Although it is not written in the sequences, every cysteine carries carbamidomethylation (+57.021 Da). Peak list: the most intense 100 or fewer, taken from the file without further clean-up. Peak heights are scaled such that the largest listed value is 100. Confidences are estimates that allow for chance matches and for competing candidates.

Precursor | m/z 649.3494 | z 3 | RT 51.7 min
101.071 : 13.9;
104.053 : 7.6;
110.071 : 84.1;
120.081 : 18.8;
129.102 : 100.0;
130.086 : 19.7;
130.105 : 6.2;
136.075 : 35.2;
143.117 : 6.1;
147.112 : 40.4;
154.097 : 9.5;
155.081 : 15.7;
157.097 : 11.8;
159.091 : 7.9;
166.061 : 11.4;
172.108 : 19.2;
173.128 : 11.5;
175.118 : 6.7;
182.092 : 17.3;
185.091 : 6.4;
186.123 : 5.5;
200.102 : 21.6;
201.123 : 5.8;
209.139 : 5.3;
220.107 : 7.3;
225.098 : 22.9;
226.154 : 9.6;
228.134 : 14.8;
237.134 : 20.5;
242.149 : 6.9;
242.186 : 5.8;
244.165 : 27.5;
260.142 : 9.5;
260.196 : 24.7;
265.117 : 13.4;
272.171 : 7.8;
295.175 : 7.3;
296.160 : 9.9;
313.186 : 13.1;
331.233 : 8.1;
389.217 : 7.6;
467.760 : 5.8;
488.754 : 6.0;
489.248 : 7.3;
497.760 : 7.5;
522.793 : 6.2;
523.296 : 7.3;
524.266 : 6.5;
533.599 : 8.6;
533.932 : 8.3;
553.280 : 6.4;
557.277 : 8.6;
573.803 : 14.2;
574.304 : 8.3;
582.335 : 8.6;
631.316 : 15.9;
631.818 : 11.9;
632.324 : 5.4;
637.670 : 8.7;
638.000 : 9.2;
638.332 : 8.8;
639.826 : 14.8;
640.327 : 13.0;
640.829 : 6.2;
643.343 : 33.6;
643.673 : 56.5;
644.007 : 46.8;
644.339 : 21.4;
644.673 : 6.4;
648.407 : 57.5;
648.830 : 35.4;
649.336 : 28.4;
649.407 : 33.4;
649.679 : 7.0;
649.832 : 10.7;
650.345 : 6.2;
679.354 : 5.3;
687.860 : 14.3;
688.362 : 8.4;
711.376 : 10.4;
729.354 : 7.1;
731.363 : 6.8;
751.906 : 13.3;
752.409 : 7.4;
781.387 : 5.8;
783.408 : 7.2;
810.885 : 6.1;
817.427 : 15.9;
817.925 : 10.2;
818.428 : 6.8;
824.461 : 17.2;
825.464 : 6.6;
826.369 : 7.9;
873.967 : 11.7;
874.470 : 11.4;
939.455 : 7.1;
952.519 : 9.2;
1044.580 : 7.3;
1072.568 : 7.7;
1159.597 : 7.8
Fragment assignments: 147.112 [y1], 260.196 [y2], 331.233 [y3], 582.335 [y5], 711.376 [y6], 824.461 [y7], 952.519 [y8], 573.803 [y10++], 631.316 [y11++], 687.860 [y12++], 751.906 [y13++], 817.427 [y14++], 873.967 [y15++], 200.102 [b2], 313.186 [b3], 497.760 [b9++], 129.102 [y1-H2O], 130.086 [y1-NH3], 242.186 [y2-H2O], 467.760 [y8-H2O++], 182.092 [b2-H2O], 295.175 [b3-H2O], 296.160 [b3-NH3], 783.408 [b7-NH3], 488.754 [b9-H2O++], 489.248 [b9-NH3++], 553.280 [b10-NH3++], 731.363 [b13-NH3++], 101.071 [a1], 172.108 [a2], 643.343 [precursor-H2O+++], 643.673 [precursor-NH3+++], 242.149 [int. QL], 260.142 [int. MK], 104.053 [imm. M], 110.071 [imm. H], 130.105 [y1-H2O isotope], 574.304 [y10++ isotope], 631.818 [y11++ isotope], 632.324 [y11++ 2nd isotope], 644.007 [precursor-NH3+++ isotope], 644.339 [precursor-NH3+++ 2nd isotope], 644.673 [precursor-NH3+++ 3rd isotope], 688.362 [y12++ isotope], 752.409 [y13++ isotope], 817.925 [y14++ isotope], 818.428 [y14++ 2nd isotope], 825.464 [y7 isotope], 874.470 [y15++ isotope]
Best candidate: QAIMKLN(deam)GHQLENHALK
Reliability: firm
Chemical formula: C84H140N26O25S | Theoretical neutral mass: 1945.0204 Da | Error: +3.1 ppm | Matched intensity: 57% | Species: Homo sapiens

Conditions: Taxonomy: Homo sapiens. Recorded for this sample: method: strong cation exchange fractionation; extract: strong cation exchange peptide fraction; fraction: SCX fraction X. enzyme=trypsin. Acquired with HCD fragmentation.